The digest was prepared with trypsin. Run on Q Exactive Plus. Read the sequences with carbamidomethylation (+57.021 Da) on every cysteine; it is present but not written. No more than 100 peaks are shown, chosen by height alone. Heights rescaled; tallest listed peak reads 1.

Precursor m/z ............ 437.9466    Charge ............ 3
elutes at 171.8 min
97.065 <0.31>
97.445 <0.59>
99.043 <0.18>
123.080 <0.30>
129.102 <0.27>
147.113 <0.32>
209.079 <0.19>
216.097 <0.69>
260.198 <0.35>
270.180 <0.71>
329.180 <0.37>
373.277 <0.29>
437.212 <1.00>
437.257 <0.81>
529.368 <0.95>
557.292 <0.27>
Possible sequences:
1. TNLLDILGVLIK (prob. 0.99)
Modifications: none
Molecular formula: C61H110N14O17
Explained intensity: 56%
Cleavages seen: 7 of 11
Organism: Plasmodium berghei
Neutral mass: 1310.818 Da
Fragment assignments: y1-H2O (129.102), y1 (147.113), b2 (216.097), y2 (260.198), int(LGV) (270.180), b3 (329.180), y3 (373.277), y5 (529.368), b5 (557.292)